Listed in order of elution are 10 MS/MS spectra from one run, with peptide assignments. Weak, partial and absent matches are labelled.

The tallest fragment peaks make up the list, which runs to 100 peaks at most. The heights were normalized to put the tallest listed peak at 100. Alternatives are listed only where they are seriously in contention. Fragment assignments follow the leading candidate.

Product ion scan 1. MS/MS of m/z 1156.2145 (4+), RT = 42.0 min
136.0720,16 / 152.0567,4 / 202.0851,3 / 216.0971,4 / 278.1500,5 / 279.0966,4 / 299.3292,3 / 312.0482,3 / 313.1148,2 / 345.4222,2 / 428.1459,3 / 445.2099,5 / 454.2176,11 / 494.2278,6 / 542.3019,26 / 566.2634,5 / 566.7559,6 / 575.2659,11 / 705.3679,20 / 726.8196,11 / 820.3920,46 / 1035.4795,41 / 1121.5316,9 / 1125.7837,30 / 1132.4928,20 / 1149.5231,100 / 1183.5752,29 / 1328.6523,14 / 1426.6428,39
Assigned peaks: 216.0971 int. QS, 278.1500 y2, 279.0966 int. YD, 445.2099 b8-H2O++, 454.2176 b8++, 494.2278 y4, 542.3019 b5, 566.2634 b10-H2O++, 566.7559 b10-NH3++, 575.2659 b10++, 705.3679 b6, 820.3920 b7, 1035.4795 b9, 1121.5316 a10, 1132.4928 b10-NH3, 1149.5231 b10
Possible sequences:
- RQSGLYDSQNPPTVNNC(cam)AQDRES(ph)PDGSYTEEQS(ph)QESEMK, 0.15
- RQSGLYDSQNPPTVNNC(cam)AQDRES(ph)PDGS(ph)YTEEQSQESEMK, 0.10
- RQSGLYDSQNPPTVNNC(cam)AQDRES(ph)PDGSY(ph)TEEQSQESEMK, 0.05
- RQSGLYDSQNPPTVNNC(cam)AQDRES(ph)PDGSYT(ph)EEQSQESEMK, 0.05
- something unlisted, 0.65
Positional isomers that this scan does not fully resolve.

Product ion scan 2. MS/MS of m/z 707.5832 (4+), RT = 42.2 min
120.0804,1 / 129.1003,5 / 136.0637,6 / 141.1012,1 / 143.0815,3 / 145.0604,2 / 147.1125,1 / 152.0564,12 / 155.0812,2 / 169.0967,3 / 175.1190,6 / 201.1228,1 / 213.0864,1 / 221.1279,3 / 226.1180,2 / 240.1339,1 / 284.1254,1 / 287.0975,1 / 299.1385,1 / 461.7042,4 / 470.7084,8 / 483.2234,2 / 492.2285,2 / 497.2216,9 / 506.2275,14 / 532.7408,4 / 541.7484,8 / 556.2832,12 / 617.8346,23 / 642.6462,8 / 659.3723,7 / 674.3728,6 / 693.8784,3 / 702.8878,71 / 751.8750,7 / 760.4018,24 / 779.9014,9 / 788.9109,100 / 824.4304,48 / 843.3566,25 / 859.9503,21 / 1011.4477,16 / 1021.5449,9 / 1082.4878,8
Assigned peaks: 141.1012 int. PA-CO, 143.0815 int. AA, 145.0604 a2, 155.0812 int. GP, 169.0967 int. PA, 175.1190 y1, 226.1180 int. GPA, 240.1339 int. PAA, 284.1254 int. EGP, 287.0975 b4, 461.7042 b10-H2O++, 470.7084 b10++, 497.2216 b11-H2O++, 506.2275 b11++, 532.7408 b12-H2O++, 541.7484 b12++, 556.2832 y5-H3PO4, 617.8346 y12-H3PO4++, 674.3728 y13-H3PO4++, 702.8878 y14-H3PO4++, 751.8750 y14++, 760.4018 y15-H3PO4++, 788.9109 y16-H3PO4++, 824.4304 y17-H3PO4++, 843.3566 b9, 859.9503 y18-H3PO4++, 1011.4477 b11, 1021.5449 y10-H3PO4, 1082.4878 b12
Possible sequences:
- DGGGVRDEGPAAAGDGLGRPLGPTPS(ph)QSR, 0.45
- DGGGVRDEGPAAAGDGLGRPLGPTPSQS(ph)R, 0.40
- DGGGVRDEGPAAAGDGLGRPLGPT(ph)PSQSR, 0.05
Positional isomers that this scan does not fully resolve.
Protein: Solute carrier family 12 member 2 (SLC12A2, P55011)
Protein positions: 52-80

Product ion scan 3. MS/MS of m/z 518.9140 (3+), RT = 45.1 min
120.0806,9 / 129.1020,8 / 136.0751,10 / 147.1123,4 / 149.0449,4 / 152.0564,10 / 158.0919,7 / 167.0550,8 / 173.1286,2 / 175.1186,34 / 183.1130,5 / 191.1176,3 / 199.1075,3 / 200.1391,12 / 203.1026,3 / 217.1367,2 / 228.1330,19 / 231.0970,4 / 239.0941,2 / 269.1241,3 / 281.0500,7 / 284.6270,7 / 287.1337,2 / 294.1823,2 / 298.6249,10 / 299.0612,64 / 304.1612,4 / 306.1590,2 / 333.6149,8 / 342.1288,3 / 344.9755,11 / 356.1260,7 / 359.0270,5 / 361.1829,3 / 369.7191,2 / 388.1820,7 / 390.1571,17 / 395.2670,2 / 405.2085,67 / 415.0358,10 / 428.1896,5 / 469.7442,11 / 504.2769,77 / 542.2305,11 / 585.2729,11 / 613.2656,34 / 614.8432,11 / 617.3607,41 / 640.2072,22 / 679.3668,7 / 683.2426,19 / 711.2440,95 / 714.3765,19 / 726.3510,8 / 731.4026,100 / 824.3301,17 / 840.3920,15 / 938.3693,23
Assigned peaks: 158.0919 y1-NH3, 175.1186 y1, 200.1391 int. LN-CO, 203.1026 int. TE-CO, 228.1330 int. LN, 231.0970 int. TE, 287.1337 y2-NH3, 304.1612 y2, 356.1260 b6++, 388.1820 y3-NH3, 405.2085 y3, 428.1896 b4-H3PO4, 504.2769 y4, 542.2305 b5-H3PO4, 613.2656 b6-H3PO4, 617.3607 y5, 640.2072 b5, 711.2440 b6, 714.3765 y6-NH3, 726.3510 b7-H3PO4, 731.4026 y6, 824.3301 b7, 840.3920 b8-H3PO4, 938.3693 b8
Possible sequences:
- SRS(ph)DNALNLVTER, 0.60
- S(ph)RSDNALNLVTER, 0.40
Positional isomers that this scan does not fully resolve.
Protein: Prickle-like protein 1 (PRICKLE1, Q96MT3)
Protein positions: 681-693

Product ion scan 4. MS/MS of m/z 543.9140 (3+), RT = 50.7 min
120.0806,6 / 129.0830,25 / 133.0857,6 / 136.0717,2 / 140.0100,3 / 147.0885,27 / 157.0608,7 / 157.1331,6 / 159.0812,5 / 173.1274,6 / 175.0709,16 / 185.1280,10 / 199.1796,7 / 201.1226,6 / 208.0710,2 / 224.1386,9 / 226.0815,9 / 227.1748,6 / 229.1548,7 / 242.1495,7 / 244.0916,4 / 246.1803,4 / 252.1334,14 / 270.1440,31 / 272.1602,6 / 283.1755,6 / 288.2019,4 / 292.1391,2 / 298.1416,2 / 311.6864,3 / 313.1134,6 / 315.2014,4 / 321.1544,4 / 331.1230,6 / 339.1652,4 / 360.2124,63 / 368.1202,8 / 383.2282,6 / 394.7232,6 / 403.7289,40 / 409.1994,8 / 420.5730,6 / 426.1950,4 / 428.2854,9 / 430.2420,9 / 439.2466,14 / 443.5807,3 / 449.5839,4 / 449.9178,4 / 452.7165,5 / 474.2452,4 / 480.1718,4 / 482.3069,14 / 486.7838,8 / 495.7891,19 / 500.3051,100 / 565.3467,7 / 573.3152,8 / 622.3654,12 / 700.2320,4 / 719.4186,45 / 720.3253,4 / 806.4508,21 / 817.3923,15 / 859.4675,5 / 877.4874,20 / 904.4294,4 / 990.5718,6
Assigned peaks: 157.0608 b2-H2O, 157.1331 int. LA-CO, 173.1274 int. SL-CO, 175.0709 b2, 185.1280 int. LA, 199.1796 int. LL-CO, 201.1226 int. SL, 227.1748 int. LL, 229.1548 y2-NH3, 244.0916 b3-H3PO4, 246.1803 y2, 272.1602 int. LAS, 283.1755 y5-H3PO4++, 292.1391 int. PGH, 311.6864 y6-H3PO4++, 315.2014 y3-H3PO4, 331.1230 b4-H3PO4, 360.2124 y7-H3PO4++, 368.1202 int. S(ph)SL, 403.7289 y8-H3PO4++, 409.1994 y7++, 428.2854 y4-H3PO4, 439.2466 y9-H3PO4++, 452.7165 y8++, 495.7891 y10-H3PO4++, 565.3467 y5-H3PO4, 622.3654 y6-H3PO4, 719.4186 y7-H3PO4, 806.4508 y8-H3PO4, 817.3923 y7, 877.4874 y9-H3PO4, 904.4294 y8, 990.5718 y10-H3PO4
Possible sequences:
- SSS(ph)SLLASPGHIS(ph)VK, 0.40
- SSSS(ph)LLASPGHIS(ph)VK, 0.20
- S(ph)SSSLLASPGHIS(ph)VK, 0.20
- SS(ph)SSLLASPGHIS(ph)VK, 0.15
Positional isomers that this scan does not fully resolve.
Protein: Extended synaptotagmin-2 (ESYT2, A0FGR8)
Protein positions: 736-750

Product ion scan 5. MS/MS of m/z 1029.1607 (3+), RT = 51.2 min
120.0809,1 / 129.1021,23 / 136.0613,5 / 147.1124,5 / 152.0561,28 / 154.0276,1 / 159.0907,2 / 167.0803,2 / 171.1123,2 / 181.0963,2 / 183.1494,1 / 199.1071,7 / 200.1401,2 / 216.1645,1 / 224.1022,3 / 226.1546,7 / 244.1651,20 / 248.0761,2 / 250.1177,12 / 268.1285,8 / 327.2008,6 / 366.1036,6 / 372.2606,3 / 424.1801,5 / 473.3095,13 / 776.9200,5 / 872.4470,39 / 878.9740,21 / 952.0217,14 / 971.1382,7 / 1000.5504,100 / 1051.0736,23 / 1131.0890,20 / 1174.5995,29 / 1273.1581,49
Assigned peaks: 129.1021 y1-H2O, 147.1124 y1, 159.0907 W immonium, 171.1123 int. PT-CO, 181.0963 int. PT-H2O, 199.1071 int. PT, 200.1401 int. AK, 226.1546 y2-H2O, 244.1651 y2, 366.1036 int. PTS(ph), 372.2606 y3, 776.9200 y14++, 952.0217 y17++, 971.1382 y26+++, 1000.5504 y18++, 1051.0736 y19++, 1131.0890 y20++, 1174.5995 y21++
Possible sequences:
- SSPTS(ph)PTSC(cam)TPPPRPPVLEEWTSAAKPK, 0.40
- SS(ph)PTSPTSC(cam)TPPPRPPVLEEWTSAAKPK, 0.35
- S(ph)SPTSPTSC(cam)TPPPRPPVLEEWTSAAKPK, 0.05
- SSPT(ph)SPTSC(cam)TPPPRPPVLEEWTSAAKPK, 0.05
- something unlisted, 0.15
Positional isomers that this scan does not fully resolve.
Protein: RAS guanyl-releasing protein 2 (RASGRP2, Q7LDG7)
Protein positions: 390-417

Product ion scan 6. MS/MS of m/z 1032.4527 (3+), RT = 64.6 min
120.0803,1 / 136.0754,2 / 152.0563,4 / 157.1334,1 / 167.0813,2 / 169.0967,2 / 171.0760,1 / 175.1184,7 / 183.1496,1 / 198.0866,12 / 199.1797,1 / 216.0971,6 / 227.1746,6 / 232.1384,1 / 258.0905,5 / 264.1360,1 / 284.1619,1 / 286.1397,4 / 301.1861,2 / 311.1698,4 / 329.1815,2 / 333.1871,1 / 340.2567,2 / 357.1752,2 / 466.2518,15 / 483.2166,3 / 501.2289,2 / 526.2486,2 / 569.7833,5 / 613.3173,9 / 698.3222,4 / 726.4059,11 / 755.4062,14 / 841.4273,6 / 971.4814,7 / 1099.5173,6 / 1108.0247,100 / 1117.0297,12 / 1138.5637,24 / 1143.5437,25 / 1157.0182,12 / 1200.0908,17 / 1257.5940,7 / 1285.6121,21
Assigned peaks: 120.0803 F immonium, 175.1184 y1, 198.0866 b3-H2O, 216.0971 b3, 286.1397 int. LGD, 301.1861 a4, 311.1698 b4-H2O, 329.1815 b4, 357.1752 int. ALGD, 466.2518 y4, 483.2166 b6-H2O, 501.2289 b6, 526.2486 int. PAEDL, 569.7833 y10++, 613.3173 y5, 698.3222 y12++, 726.4059 y6, 841.4273 y7, 1138.5637 y10, 1157.0182 y20-H3PO4++
Possible sequences:
- GSALGDLAPS(ph)RPPSFS(ph)PC(cam)PAEDLFPGHR, 0.45
- GSALGDLAPSRPPS(ph)FS(ph)PC(cam)PAEDLFPGHR, 0.35
- GSALGDLAPS(ph)RPPS(ph)FSPC(cam)PAEDLFPGHR, 0.10
Positional isomers that this scan does not fully resolve.
Protein: Leucine-rich repeat and calponin homology domain-containing protein 4 (LRCH4, O75427)
Protein positions: 266-293

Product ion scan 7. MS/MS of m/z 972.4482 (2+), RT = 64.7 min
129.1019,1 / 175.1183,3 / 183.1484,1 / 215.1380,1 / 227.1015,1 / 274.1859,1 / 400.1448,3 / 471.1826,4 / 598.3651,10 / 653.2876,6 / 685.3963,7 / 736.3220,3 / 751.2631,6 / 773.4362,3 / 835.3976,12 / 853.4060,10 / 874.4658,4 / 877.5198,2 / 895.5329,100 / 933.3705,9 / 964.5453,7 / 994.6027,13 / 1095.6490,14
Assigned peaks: 175.1183 y1, 215.1380 int. LT, 274.1859 y2, 400.1448 b4-H3PO4, 471.1826 b5-H3PO4, 598.3651 y5, 685.3963 y6, 751.2631 b7-H3PO4, 877.5198 y8-H2O, 895.5329 y8, 994.6027 y9, 1095.6490 y10
Possible sequences:
- S(ph)DSQAS(ph)LTVPLSPQVVR, 0.50
- SDS(ph)QAS(ph)LTVPLSPQVVR, 0.45
Positional isomers that this scan does not fully resolve.
Protein: Guanine nucleotide exchange protein SMCR8 (SMCR8, Q8TEV9)
Protein positions: 487-503

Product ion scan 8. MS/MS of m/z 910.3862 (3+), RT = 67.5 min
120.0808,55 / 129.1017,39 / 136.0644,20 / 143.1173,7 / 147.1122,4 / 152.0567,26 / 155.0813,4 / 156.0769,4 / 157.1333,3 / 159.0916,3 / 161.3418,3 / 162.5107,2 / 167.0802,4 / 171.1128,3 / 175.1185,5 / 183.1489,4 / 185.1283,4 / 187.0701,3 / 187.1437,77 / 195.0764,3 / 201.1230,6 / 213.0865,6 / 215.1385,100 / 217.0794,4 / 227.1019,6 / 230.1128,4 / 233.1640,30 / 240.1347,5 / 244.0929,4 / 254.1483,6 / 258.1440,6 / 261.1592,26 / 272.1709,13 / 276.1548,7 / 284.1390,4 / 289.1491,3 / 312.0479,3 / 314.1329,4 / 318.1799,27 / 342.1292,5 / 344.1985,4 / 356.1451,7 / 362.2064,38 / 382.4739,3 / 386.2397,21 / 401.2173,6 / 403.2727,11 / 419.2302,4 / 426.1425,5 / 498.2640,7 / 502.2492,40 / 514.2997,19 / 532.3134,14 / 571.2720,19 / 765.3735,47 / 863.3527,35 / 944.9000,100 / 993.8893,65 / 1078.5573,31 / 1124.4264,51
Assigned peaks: 120.0808 F immonium, 129.1017 y1-H2O, 143.1173 int. LG-CO, 147.1122 y1, 171.1128 int. LG, 187.1437 a2, 213.0865 int. PD, 215.1385 b2, 227.1019 int. PE, 233.1640 int. LF-CO, 244.0929 int. EN, 258.1440 y2-H2O, 261.1592 int. LF, 276.1548 y2, 318.1799 int. FLG, 342.1292 int. PDE, 344.1985 b3-H2O, 356.1451 int. PEE, 362.2064 b3, 502.2492 y4, 514.2997 b5-H2O, 532.3134 b5, 571.2720 y5-H3PO4, 765.3735 y7-H3PO4, 863.3527 y7, 993.8893 y17-H3PO4++
Possible sequences:
- TLFLGIPDENFEDHS(ph)APPS(ph)PEEK, 0.90
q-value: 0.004
Protein: Mitogen-activated protein kinase kinase kinase 5 (MAP3K5, Q99683)
Protein positions: 1015-1037
Order not fixed by the main ion series: T1-L2, L4-G5, I6-A16, P17-S19, P20-E21

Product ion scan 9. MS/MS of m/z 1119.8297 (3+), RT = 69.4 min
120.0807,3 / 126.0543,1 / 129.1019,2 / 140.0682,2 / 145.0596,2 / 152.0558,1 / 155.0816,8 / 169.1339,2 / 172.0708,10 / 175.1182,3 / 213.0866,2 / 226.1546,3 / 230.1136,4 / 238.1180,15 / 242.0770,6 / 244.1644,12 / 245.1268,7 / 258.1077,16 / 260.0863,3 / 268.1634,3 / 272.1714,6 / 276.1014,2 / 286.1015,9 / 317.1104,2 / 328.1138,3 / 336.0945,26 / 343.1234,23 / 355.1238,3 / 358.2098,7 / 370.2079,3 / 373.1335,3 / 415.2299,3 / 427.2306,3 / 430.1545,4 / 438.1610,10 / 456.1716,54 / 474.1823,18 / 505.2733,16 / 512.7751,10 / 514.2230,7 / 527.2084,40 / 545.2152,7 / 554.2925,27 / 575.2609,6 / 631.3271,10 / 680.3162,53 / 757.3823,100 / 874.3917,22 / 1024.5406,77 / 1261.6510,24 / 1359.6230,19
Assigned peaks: 120.0807 F immonium, 129.1019 y1-H2O, 145.0596 int. GS, 155.0816 int. GP, 172.0708 int. GN, 213.0866 int. DP, 226.1546 y2-H2O, 230.1136 a3, 242.0770 int. GSD-H2O, 244.1644 y2, 245.1268 int. PF, 258.1077 b3, 260.0863 int. GSD, 268.1634 int. PGL, 328.1138 int. DDP, 336.0945 int. PGT(ph), 355.1238 b4-H2O, 358.2098 y3, 373.1335 b4, 415.2299 y4, 427.2306 y9-NH3++, 430.1545 int. QADD, 456.1716 b5-H2O, 474.1823 b5, 512.7751 y11++, 514.2230 int. PGSTGN, 527.2084 b6-H2O, 545.2152 b6, 554.2925 y12-H3PO4++, 631.3271 y14-H3PO4++, 680.3162 y14++, 757.3823 y8, 1024.5406 y11, 1261.6510 y14-H3PO4, 1359.6230 y14
Possible sequences:
- (ac)-AGSDTAPFLSQADDPDDGPVPGT(ph)PGLPGSTGNPK, 0.90
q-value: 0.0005
Protein: Protein spinster homolog 1 (SPNS1, Q9H2V7)
Protein positions: 2-35
Order not fixed by the main ion series: A1-S3, P7-V20, P21-T23, P24-L26, P27-T30, P33-K34

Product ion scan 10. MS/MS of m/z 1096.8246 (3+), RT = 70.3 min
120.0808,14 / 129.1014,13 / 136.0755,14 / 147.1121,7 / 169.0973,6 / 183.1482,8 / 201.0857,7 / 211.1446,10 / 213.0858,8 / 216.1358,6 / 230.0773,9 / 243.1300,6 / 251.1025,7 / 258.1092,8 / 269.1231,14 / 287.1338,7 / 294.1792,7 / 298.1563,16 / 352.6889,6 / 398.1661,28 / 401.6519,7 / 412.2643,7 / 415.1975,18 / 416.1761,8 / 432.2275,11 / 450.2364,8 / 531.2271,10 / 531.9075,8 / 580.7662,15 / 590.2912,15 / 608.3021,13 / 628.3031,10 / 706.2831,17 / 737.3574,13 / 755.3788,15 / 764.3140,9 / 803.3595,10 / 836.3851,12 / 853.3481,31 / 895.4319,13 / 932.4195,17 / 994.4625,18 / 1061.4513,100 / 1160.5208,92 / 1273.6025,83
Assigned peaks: 120.0808 F immonium, 129.1014 y1-H2O, 136.0755 Y immonium, 147.1121 y1, 169.0973 int. PA, 201.0857 int. AE, 213.0858 int. DP, 258.1092 int. EQ, 287.1338 int. GTGA, 294.1792 y2, 450.2364 y4-H3PO4, 531.2271 b9++, 580.7662 b10++, 608.3021 y6-H3PO4, 628.3031 b11-H2O++, 706.2831 y6, 755.3788 y7-H3PO4, 764.3140 b6, 836.3851 b16-NH3++, 853.3481 y7, 932.4195 b8, 1061.4513 b9, 1160.5208 b10, 1273.6025 b11
Possible sequences:
- EESFRDPAEVLGTGAEVDYLEQFGTS(ph)SFK, 0.45
- EESFRDPAEVLGTGAEVDYLEQFGTSS(ph)FK, 0.35
- EESFRDPAEVLGTGAEVDYLEQFGT(ph)SSFK, 0.05
Positional isomers that this scan does not fully resolve.
Protein: Transforming acidic coiled-coil-containing protein 3 (TACC3, Q9Y6A5)
Protein positions: 522-550

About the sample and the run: Sample: Homo sapiens. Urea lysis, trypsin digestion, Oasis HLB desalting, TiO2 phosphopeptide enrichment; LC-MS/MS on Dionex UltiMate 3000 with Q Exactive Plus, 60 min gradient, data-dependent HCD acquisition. Conditions of this sample: material: cancer cell line. Digestion was done with trypsin. Measurements were performed with Q Exactive Plus as the instrument.